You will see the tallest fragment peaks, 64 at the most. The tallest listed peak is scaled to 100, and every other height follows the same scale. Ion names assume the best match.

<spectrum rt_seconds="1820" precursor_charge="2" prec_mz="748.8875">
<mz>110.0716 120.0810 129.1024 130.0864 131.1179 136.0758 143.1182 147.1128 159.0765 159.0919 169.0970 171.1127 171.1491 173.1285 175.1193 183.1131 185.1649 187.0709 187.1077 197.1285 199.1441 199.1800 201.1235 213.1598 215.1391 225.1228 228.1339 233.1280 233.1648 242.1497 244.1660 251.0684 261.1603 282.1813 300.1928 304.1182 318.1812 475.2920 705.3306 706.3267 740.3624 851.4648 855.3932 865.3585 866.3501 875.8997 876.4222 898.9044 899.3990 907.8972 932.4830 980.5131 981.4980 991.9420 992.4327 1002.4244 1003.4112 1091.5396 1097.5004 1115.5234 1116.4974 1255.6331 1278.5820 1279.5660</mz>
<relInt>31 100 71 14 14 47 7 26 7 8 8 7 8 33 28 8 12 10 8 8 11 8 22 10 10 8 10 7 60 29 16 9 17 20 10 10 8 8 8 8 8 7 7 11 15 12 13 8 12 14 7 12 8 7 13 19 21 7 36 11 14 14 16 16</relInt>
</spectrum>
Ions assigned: imm(F) (120.0810); y1-H2O (129.1024); y1-NH3 (130.0864); imm(Y) (136.0758); y1 (147.1128); b2-NH3 (225.1228); b2 (242.1497); y4 (475.2920); y7 (851.4648); y8 (980.5131); y9-NH3 (1091.5396); y10 (1255.6331)
Best candidate: LQFQENYVNTIK (probable)
Elemental formula: C68H105N17O21 | Calculated monoisotopic mass: 1495.7671 Da | Explained intensity: 33% | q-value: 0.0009 | Observed mass: 1495.760 Da

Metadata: Species of origin: Pocillopora acuta. Sample details: material: whole larvae (pool of 10); time: planula larva. Digestion protease: trypsin. Spectra were recorded on Q Exactive HF using HCD fragmentation.